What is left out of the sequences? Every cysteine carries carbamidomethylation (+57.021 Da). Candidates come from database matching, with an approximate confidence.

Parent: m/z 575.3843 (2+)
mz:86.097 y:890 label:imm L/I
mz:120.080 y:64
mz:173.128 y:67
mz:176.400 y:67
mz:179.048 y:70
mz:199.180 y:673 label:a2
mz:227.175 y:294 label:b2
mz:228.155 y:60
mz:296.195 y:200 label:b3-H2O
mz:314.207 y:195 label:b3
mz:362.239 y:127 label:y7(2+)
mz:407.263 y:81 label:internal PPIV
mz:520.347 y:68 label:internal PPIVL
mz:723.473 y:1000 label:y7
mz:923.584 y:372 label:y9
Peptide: LLSLPPIVLGK (fairly confident, 90%)
Modified residues: none | Molecular formula: C56H100N12O13 | Theoretical neutral mass: 1148.7533 Da | Matched intensity: 92% | Bonds covered: 3 of 10 | Protein match: Uncharacterized protein (NEZAVI_LOCUS15965, A0A9P0HVA8) | Residues: 281-291 | Stretches of unproven order: P5-K11

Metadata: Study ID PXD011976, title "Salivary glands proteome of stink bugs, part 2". Source species: Nezara viridula. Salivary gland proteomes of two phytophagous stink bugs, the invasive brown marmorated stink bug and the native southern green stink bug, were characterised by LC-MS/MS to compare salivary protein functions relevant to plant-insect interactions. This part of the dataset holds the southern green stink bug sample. Proteolytic enzyme: trypsin. The experiment used Q Exactive Plus as its mass spectrometer.